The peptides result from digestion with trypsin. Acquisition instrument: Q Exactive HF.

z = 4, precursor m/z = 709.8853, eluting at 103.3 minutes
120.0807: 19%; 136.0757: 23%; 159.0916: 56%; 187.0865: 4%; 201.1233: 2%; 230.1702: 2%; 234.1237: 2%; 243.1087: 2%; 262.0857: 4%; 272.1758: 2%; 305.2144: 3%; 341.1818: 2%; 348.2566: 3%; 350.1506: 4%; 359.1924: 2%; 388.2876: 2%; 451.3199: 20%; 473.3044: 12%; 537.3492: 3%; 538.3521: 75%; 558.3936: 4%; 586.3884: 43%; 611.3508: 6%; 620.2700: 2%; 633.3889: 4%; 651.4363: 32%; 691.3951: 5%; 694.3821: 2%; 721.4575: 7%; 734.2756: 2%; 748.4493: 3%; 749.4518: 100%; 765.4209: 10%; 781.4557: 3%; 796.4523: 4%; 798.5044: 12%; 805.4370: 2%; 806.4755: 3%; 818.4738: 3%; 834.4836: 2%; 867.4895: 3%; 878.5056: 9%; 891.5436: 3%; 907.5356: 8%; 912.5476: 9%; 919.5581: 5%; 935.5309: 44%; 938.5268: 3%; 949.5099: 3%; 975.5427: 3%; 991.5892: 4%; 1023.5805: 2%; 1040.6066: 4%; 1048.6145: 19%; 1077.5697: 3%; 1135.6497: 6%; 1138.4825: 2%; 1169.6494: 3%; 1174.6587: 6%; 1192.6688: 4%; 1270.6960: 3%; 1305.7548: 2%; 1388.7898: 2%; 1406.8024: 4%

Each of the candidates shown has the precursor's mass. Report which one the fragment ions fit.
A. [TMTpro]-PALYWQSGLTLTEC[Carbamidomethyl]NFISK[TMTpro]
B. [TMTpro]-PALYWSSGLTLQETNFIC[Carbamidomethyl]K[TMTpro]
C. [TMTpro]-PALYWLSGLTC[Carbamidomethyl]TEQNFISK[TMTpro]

Candidate C. Match counts for b and y ions: 9 for A, 6 for B and 17 for C.

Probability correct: 99%
Explained peaks: 451.3199 y1 | 538.3521 y2 | 651.4363 y3 | 798.5044 y4 | 912.5476 y5 | 1040.6066 y6 | 1169.6494 y7 | 1270.6960 y8 | 473.3044 b2 | 586.3884 b3 | 749.4518 b4 | 935.5309 b5 | 1048.6145 b6 | 1135.6497 b7 | 1192.6688 b8 | 1305.7548 b9 | 1406.8024 b10 | 1023.5805 y6-NH3 | 1174.6587 b8-H2O | 1388.7898 b10-H2O | 558.3936 a3 | 721.4575 a4 | 907.5356 a5 | 201.1233 internal LS | 243.1087 internal QN | 262.0857 internal TC[Carbamidomethyl] | 350.1506 internal YW | 359.1924 internal SGLT | 120.0807 immonium F | 136.0757 immonium Y | 159.0916 immonium W | 305.2144 intact tag